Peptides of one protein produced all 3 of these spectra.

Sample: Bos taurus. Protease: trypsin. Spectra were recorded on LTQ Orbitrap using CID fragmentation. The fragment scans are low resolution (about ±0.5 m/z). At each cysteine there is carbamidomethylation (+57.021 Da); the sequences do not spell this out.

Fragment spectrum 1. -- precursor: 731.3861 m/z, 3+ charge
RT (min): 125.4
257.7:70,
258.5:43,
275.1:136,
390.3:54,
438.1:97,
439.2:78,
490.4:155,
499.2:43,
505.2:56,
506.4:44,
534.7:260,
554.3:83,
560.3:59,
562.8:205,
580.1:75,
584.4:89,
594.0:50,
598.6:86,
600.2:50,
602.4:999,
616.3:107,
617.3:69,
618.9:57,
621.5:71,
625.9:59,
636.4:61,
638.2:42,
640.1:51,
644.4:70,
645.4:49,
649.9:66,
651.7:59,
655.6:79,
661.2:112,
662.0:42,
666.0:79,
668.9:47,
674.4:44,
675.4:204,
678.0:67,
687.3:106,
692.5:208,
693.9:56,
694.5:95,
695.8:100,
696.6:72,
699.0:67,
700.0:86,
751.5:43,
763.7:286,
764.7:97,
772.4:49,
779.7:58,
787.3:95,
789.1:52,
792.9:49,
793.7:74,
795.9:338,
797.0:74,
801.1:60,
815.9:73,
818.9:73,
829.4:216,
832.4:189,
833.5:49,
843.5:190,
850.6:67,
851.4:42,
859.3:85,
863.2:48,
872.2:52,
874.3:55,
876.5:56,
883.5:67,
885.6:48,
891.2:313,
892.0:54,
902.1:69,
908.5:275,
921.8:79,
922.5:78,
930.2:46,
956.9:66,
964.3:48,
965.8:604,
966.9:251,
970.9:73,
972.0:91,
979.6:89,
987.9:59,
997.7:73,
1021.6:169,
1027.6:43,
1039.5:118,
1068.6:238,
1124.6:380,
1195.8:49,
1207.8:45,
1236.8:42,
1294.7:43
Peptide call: HEIVAAAASFAPALLQPDDQK (prob. 0.99)
Matched peaks:
275.1 → y2
390.3 → y3
490.4 → b10-H2O 2+
505.2 → y4
534.7 → b11 2+
562.8 → y10 2+
584.4 → y5-H2O
598.6 → y11 2+
602.4 → y5
618.9 → b13 2+
674.4 → b7-H2O
675.4 → b14 2+
692.5 → b7
795.9 → b16 2+
832.4 → b9-H2O
833.5 → b9-H2O isotope
843.5 → y7
850.6 → b9
851.4 → b9 isotope
902.1 → b18 2+
979.6 → b10-H2O
997.7 → b10
1027.6 → y9
1068.6 → b11
1124.6 → y10
1195.8 → y11
1236.8 → b13

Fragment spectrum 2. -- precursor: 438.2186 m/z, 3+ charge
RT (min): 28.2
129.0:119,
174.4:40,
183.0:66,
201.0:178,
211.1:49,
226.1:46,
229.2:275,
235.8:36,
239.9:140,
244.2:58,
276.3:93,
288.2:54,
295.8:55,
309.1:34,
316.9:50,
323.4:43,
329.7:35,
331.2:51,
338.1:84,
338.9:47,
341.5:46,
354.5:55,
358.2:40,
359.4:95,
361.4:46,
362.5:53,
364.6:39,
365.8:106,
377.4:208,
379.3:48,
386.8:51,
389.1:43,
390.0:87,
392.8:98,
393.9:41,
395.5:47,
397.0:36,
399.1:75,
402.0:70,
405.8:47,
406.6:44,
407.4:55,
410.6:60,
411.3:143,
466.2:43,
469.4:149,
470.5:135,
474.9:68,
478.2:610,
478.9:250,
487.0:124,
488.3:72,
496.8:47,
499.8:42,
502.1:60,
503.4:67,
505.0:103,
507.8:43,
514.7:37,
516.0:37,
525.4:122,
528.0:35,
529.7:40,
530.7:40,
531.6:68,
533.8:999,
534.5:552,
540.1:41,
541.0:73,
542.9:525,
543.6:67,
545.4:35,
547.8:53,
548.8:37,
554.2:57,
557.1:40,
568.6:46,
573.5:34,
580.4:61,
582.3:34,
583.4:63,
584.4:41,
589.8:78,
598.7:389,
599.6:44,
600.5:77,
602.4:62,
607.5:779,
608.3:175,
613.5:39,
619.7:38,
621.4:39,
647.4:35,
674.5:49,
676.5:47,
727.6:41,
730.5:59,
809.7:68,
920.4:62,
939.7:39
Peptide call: VEEPQKDQPDK (prob. 0.99)
Matched peaks:
129.0 → y1-H2O
201.0 → a2
229.2 → b2
358.2 → b3
359.4 → y3
365.8 → y6 2+
478.2 → y8 2+ or b8 2+
533.8 → y9-H2O 2+
542.9 → y9 2+
583.4 → b5
602.4 → y5
607.5 → y10 2+
730.5 → y6

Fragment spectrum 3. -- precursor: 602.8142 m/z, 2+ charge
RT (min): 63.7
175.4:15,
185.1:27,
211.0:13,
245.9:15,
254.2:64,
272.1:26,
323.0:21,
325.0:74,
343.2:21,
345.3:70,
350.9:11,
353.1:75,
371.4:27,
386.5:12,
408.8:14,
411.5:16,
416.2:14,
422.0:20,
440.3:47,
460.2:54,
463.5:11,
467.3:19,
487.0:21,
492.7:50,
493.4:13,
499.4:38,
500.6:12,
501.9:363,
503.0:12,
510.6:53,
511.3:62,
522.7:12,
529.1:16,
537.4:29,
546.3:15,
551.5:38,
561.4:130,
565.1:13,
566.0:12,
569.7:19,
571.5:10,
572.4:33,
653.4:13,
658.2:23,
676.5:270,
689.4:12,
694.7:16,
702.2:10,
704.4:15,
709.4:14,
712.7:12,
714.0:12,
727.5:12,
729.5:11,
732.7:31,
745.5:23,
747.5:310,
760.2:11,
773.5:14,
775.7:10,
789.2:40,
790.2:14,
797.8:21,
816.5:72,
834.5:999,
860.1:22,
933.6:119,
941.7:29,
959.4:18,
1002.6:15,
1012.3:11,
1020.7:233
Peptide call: LASVSADTDVAR (prob. 0.99)
Matched peaks:
185.1 → b2
254.2 → b3-H2O
343.2 → a4
345.3 → y3
371.4 → b4
440.3 → b5-H2O
460.2 → y4
501.9 → y10-H2O 2+
561.4 → y5
676.5 → y6
745.5 → b8
747.5 → y7
816.5 → y8-H2O
834.5 → y8
933.6 → y9
941.7 → b10-H2O
1020.7 → y10

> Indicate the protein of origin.
Microtubule-associated protein (MAP2, F1MEW3).